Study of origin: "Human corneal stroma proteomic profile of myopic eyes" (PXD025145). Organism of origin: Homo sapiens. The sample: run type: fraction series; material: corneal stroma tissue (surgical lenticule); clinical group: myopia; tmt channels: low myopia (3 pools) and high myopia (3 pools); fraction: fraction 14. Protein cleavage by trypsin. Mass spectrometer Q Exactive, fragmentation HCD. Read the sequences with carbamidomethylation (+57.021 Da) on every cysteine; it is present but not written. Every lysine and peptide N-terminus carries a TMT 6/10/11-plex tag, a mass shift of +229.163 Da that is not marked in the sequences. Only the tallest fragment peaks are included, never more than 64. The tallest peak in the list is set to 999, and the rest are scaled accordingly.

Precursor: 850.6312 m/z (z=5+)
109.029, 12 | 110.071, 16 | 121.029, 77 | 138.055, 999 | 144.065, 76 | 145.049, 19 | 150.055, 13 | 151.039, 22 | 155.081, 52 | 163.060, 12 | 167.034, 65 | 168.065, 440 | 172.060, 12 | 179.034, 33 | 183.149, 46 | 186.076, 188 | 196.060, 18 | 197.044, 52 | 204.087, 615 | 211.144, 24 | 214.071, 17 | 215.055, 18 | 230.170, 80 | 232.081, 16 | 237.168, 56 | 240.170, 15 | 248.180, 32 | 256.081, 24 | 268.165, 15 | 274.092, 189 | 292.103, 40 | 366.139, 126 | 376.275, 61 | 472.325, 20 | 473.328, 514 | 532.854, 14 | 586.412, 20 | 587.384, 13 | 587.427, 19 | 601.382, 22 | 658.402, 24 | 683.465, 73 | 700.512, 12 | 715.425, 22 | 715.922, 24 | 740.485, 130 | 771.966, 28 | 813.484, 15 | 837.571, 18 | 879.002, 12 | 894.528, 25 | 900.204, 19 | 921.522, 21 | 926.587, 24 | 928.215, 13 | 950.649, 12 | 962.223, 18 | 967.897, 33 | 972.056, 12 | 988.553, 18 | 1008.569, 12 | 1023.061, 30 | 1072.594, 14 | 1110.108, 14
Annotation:
376.275  y1
473.328  y2
237.168  y2++
586.412  y3
683.465  y4
740.485  y5
926.587  y7
587.427  b1
700.512  b2
837.571  b3
950.649  b4
532.854  b5++
601.382  b6++
658.402  b7++
715.425  b8++
771.966  b9++
1008.569  b14++
813.484  b10-H2O++
921.522  b12-H2O++
138.055  ox HexNAc fragment
144.065  ox HexNAc fragment
168.065  ox HexNAc-2H2O
186.076  ox HexNAc-H2O
204.087  ox HexNAc
274.092  ox NeuAc-H2O
292.103  ox NeuAc
366.139  ox HexHexNAc
900.204  Y0+++
967.897  Y1+++
155.081  int(GP)
183.149  int(PL-CO)
211.144  int(PL)
268.165  int(GPL)
110.071  H immonium
230.170  whole tag
715.922  b8++ 13C
Potential peptides: {"KLHINHNN(+1548.54)LTESVGPLPK at M+2": "90%"}
Calculated mass: 4246.1347 Da
Intensity explained: 86%
Bond coverage: 15 of 17
Observed mass: 4248.120 Da (M+2 peak)
Stretches of unproven order: T10-E11, S12-V13